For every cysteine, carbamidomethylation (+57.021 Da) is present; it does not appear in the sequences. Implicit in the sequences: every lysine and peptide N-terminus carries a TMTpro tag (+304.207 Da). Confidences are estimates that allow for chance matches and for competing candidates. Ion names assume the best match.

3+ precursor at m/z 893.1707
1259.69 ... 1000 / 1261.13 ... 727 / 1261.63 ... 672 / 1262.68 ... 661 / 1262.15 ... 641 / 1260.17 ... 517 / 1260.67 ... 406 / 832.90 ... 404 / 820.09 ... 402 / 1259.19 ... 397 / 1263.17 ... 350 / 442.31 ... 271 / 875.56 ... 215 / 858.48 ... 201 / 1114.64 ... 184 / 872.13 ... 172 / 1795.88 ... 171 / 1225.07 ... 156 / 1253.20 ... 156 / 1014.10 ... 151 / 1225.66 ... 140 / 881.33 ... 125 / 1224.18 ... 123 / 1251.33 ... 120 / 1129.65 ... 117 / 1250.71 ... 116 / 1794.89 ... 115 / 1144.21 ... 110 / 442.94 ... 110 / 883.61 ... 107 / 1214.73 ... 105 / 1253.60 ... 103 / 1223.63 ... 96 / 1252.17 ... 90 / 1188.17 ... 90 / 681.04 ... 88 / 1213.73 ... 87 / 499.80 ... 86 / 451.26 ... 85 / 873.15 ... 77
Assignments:
- 442.31: y(2)(2+)
- 451.26: y(1)
- 499.80: y(3)(2+)
- 681.04: y(6)(2+)
- 883.61: y(2)
- 1129.65: b(8)
- 1213.73: y(5)
- 1794.89: b(14)
Rank 1: SFLGGSYLSTFNTDKK, probability 0.90
Elemental formula: C104[13C]21H196N22[15N]6O35; Calculated monoisotopic mass: 2676.4945 Da; Share of listed intensity explained: 10%; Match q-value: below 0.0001; Source protein: Sugar ABC transporter, sugar-binding protein (KY5_1999c, A0A291Q6B2); Position in protein: 312-327; Neutral mass: 2676.490 Da

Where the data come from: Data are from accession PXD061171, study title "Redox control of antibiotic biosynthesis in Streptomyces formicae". organism=Streptomyces formicae. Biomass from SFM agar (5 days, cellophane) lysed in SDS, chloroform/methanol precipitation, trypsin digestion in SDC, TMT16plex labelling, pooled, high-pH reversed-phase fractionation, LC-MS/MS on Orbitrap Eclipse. Recorded for this sample: material: whole-cell biomass; medium: SFM agar; time: 5 days growth. Proteolysis was carried out with trypsin. Acquired on Orbitrap Eclipse with CID. Low-resolution MS/MS; allow 0.5 m/z on fragment masses.